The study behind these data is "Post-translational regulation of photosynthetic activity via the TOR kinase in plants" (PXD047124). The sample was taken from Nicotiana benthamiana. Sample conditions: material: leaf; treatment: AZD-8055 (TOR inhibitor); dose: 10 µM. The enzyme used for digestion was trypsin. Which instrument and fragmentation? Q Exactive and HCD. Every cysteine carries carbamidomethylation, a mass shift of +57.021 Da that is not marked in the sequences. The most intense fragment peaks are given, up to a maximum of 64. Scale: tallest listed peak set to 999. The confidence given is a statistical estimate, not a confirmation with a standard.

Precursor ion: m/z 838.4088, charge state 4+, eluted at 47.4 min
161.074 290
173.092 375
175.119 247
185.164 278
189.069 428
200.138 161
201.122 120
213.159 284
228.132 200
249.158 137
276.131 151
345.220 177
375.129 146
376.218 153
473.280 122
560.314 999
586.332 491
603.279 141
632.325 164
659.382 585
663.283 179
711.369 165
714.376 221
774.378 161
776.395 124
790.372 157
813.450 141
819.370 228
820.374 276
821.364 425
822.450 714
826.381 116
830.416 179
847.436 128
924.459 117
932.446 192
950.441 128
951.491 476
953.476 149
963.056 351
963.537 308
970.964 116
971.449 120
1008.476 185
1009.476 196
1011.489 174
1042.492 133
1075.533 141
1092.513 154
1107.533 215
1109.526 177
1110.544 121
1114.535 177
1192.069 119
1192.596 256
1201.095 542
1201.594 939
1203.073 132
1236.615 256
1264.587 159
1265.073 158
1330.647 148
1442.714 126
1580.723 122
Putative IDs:
1. GMVDSLFQ(+0.98)APTGTGTHHAVLQSYEYVSQGLR: strong
PTMs: deamidation on Q8
Monoisotopic mass: 3349.6037 Da
Precursor error: +0.7 ppm
Cleavages seen: 15 of 30
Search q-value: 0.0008
Stretches of unproven order: G1-M2, V3-L6, F7-Q8, P10-V19, G29-L30
Peak annotations: 175.119 y1, 345.220 y3, 473.280 y4, 560.314 y5, 659.382 y6, 822.450 y7, 951.491 y8, 1114.535 y9, 1201.594 y10, 1442.714 y12, 1201.095 y22²⁺, 1236.615 y23²⁺, 189.069 b2, 603.279 b6, 950.441 b9, 1011.489 b20²⁺, 1075.533 b21²⁺, 1265.073 b24²⁺, 1192.596 y22-NH3²⁺, 1110.544 b22-NH3²⁺, 1192.069 b23-NH3²⁺, 161.074 a2, 185.164 int VL-CO, 201.122 int SL, 213.159 int VL